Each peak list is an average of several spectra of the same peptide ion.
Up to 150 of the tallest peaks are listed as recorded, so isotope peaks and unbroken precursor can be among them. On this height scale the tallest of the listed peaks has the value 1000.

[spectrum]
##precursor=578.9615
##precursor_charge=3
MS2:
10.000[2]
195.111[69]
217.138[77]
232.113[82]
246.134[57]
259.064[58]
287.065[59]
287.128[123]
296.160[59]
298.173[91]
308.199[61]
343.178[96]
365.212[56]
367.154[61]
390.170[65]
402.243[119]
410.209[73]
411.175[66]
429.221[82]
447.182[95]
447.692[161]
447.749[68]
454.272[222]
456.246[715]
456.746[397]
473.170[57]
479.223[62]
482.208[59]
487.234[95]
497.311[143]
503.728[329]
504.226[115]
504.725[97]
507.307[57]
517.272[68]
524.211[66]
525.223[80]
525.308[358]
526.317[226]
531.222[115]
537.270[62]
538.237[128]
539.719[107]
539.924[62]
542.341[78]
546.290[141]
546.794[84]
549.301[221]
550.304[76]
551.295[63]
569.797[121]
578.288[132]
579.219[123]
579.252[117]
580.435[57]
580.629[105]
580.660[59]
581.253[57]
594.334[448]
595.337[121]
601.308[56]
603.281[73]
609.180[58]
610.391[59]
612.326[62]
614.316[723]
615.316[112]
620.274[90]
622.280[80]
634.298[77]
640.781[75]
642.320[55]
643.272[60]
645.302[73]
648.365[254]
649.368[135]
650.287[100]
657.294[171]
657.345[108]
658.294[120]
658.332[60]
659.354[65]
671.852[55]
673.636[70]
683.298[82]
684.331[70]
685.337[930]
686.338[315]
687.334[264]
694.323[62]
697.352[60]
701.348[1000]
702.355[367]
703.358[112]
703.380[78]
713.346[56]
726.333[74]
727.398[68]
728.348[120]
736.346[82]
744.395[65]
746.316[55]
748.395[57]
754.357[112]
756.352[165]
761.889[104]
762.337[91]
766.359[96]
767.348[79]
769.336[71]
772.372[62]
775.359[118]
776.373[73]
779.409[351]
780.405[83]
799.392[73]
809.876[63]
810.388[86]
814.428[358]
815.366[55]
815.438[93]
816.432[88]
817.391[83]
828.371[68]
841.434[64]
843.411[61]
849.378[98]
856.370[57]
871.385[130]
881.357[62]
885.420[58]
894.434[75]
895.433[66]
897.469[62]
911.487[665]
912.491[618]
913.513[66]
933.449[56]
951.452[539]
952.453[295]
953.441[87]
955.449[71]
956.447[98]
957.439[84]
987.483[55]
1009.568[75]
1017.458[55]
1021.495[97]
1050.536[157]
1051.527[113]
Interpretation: RLPSAC[Carbamidomethyl]VGDMVMATVK (0.99)
Modified residues: carbamidomethylation on C6
Formula: C72H127N21O22S3
Calculated mass: 1733.8627 Da
Explained intensity: 28%
Bonds covered: 8 of 15
Order taken from the database: R1-S4, M12-K16
Peak annotations: 549.30 is y5, 648.37 is y6, 779.41 is y7, 894.43 is y8, 951.45 is y9, 1050.54 is y10, 454.27 is b4, 525.31 is b5, 685.34 is b6, 343.18 is b6++, 841.43 is b8, 956.45 is b9, 933.45 is y9-H2O, 507.31 is b5-H2O, 650.29 is b12-H2O++, 736.35 is b14-H2O++, 497.31 is a5, 657.35 is a6, 298.17 is int. LPS, 526.32 is b5 13C, 550.30 is y5 13C, 649.37 is y6 13C, 686.34 is b6 13C, 687.33 is b6 13C2, 780.41 is y7 13C, 895.43 is y8 13C, 952.45 is y9 13C, 953.44 is y9 13C2, 957.44 is b9 13C, 1051.53 is y10 13C

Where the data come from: Sample from Zea mays. Fragmentation | CID.